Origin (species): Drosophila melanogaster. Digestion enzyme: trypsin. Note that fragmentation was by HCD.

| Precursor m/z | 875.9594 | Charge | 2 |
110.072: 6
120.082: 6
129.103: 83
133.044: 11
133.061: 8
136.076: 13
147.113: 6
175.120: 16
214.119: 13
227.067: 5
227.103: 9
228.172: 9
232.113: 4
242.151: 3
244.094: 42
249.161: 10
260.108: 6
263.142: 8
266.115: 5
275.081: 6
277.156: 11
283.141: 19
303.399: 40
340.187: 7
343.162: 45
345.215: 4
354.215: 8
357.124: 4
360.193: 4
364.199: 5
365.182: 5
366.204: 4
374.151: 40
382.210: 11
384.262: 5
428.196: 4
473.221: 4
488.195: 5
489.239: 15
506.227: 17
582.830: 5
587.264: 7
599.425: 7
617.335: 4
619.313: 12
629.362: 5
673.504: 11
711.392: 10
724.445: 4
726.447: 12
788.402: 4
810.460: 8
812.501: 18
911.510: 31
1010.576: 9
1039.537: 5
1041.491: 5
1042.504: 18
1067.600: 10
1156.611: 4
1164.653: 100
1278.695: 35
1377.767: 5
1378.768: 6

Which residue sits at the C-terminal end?
It is arginine (R).

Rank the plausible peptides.
VNC[Carbamidomethyl]VNPGVTVTNLHAR [0.99]

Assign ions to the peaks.
1164.653 -> y(11), 374.151 -> b(3), 1278.695 -> y(12), 911.510 -> y(8), 175.120 -> y(1), 214.119 -> b(2), 133.044 -> C(cam) immonium, 711.392 -> y(6), 1067.600 -> y(10), 1010.576 -> y(9), 810.460 -> y(7), 587.264 -> b(5), 110.072 -> H immonium, 1378.768 -> y(13) M+1, 582.830 -> y(11)^2, 1377.767 -> y(13), 488.195 -> internal-NC[Carbamidomethyl]VN, 357.124 -> b(3)-NH3, 473.221 -> b(4)

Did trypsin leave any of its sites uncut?
No, none.